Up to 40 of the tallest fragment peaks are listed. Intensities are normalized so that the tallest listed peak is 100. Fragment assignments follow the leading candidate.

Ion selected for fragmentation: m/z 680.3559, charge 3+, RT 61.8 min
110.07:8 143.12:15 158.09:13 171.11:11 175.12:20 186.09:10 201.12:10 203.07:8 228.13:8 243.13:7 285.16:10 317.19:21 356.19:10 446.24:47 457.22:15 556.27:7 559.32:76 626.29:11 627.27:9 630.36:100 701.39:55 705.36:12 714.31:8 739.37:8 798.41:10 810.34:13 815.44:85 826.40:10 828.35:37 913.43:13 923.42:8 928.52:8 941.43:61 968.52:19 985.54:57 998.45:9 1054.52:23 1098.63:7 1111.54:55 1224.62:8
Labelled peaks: 175.12 (y1) | 317.19 (y3) | 446.24 (y4) | 559.32 (y5) | 630.36 (y6) | 701.39 (y7) | 815.44 (y8) | 928.52 (y9) | 985.54 (y10) | 1098.63 (y11) | 203.07 (b2) | 627.27 (b6) | 714.31 (b7) | 828.35 (b8) | 941.43 (b9) | 1054.52 (b10) | 1111.54 (b11) | 556.27 (b11 2+) | 1224.62 (b12) | 705.36 (b14 2+) | 158.09 (y1-NH3) | 798.41 (y8-NH3) | 968.52 (y10-NH3) | 810.34 (b8-H2O) | 923.42 (b9-H2O) | 913.43 (a9) | 143.12 (int LG-CO) | 171.11 (int LG) | 186.09 (int NA) | 201.12 (int IS) | 228.13 (int NL) | 243.13 (int IE) | 285.16 (int GLN) | 356.19 (int GLNA) | 110.07 (imm H)
Interpretation: SDISSHSNLLGLNAAIEAAR
Confidence: very strong
Modifications: none
Molecular formula: C85H143N27O31
Error: +0.8 ppm
Backbone bonds with an ion: 14 of 19
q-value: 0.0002
Protein's organism: Dehalobacter restrictus
Observed mass: 2038.046 Da
Cleavage: one end was not made by the enzyme
Order taken from the database: S1-D2, I3-H6

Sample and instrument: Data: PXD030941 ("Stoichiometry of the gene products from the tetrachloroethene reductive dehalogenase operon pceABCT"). Biological source: Dehalobacter restrictus. Protease: trypsin. Note that the data were acquired on Orbitrap Exploris 480 with HCD fragmentation.